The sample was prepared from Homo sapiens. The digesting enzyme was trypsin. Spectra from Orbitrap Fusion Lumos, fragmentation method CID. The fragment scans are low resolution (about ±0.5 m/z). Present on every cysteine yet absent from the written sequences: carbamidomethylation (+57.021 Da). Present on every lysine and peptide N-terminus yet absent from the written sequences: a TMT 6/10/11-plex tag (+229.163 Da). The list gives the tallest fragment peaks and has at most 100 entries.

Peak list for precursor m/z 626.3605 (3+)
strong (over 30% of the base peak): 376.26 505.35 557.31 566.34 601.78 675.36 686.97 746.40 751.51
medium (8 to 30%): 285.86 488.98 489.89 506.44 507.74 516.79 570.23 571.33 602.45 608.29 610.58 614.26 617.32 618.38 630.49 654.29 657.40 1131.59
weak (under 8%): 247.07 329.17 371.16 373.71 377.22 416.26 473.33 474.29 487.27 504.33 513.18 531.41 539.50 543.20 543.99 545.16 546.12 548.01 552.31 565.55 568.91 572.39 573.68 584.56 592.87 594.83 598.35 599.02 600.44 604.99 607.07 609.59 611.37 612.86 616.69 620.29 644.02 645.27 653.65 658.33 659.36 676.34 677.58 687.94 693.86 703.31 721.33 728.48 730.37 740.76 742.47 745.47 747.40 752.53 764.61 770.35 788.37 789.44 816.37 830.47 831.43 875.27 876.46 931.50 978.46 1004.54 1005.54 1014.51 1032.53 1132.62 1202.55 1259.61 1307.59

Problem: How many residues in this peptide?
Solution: A total of 14 residues.

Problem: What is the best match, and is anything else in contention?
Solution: STLGDLDTVAGLEK - confident, 99%

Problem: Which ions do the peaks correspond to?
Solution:
376.26	y1
505.35	y2
618.38	y3
675.36	y4
746.40	y5
730.37	y12++
703.31	b5
816.37	b6
931.50	b7
1032.53	b8
516.79	b8++
1131.59	b9
566.34	b9++
1202.55	b10
601.78	b10++
1259.61	b11
630.49	b11++
686.97	b12++
751.51	b13++
487.27	y2-H2O
657.40	y4-H2O
728.48	y5-H2O
570.23	b4-H2O
1014.51	b8-H2O
507.74	b8-H2O++
557.31	b9-H2O++
377.22	y1 M+1
506.44	y2 M+1
676.34	y4 M+1
747.40	y5 M+1
1132.62	b9 M+1

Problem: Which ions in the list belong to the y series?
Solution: y1, y2, y3, y4, y5 and y12.

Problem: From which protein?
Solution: Myomegalin (PDE4DIP, Q5VU43), residues 740 to 753.

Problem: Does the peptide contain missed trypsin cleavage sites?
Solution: Missed cleavages: none.

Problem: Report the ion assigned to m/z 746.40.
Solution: The signal at m/z 746.40 is annotated y5: the last 5 residues (AGLEK), charge 1+.